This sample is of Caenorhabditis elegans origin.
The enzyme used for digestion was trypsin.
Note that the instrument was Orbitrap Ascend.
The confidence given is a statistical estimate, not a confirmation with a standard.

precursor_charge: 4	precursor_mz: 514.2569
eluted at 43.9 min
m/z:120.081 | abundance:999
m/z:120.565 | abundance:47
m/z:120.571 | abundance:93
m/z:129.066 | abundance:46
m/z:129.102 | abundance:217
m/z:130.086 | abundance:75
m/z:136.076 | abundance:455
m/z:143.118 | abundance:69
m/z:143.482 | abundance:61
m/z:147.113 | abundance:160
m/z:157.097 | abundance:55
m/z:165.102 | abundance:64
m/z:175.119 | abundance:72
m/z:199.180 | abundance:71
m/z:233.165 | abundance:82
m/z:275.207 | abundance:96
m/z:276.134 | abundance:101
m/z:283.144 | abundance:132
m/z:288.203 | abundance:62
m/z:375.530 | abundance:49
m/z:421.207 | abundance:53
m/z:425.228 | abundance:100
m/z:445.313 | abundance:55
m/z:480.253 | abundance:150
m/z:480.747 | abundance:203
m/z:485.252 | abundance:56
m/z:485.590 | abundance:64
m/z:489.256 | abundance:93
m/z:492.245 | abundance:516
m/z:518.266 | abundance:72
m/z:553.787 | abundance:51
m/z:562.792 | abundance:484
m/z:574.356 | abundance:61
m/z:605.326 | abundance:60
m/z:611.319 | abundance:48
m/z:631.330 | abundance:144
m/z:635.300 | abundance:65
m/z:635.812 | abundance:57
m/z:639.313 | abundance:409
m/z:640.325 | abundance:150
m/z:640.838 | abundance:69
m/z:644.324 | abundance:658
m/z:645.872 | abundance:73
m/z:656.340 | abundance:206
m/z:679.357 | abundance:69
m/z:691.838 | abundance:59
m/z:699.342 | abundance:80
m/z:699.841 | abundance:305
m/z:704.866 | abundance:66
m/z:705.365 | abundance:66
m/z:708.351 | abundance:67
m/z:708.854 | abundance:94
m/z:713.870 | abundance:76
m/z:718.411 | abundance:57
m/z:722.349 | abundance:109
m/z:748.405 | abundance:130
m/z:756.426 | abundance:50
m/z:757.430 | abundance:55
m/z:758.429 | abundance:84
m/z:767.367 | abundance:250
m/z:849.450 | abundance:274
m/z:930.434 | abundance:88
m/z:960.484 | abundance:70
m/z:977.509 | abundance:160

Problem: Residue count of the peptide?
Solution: 16 residues long.

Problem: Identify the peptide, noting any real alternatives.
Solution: KYEAFQYFQTC[Propionamide]EAVKK (prob. 0.90)

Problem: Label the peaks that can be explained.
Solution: 147.113: y(1); 275.207: y(2); 445.313: y(4); 574.356: y(5); 748.405: y(6); 849.450: y(7); 425.228: y(7) 2+; 977.509: y(8); 489.256: y(8) 2+; 562.792: y(9) 2+; 375.530: y(9) 3+; 644.324: y(10) 2+; 708.351: y(11) 2+; 421.207: b(3); 492.245: b(4); 639.313: b(5); 767.367: b(6); 930.434: b(7); 129.102: y(1)-H2O; 130.086: y(1)-NH3; 960.484: y(8)-NH3; 480.253: y(8)-H2O 2+; 480.747: y(8)-NH3 2+; 553.787: y(9)-H2O 2+; 635.812: y(10)-NH3 2+; 699.342: y(11)-H2O 2+; 699.841: y(11)-NH3 2+; 611.319: a(5); 276.134: int(FQ); 120.081: F immonium; 136.076: Y immonium; 708.854: y(11) 2+ 13C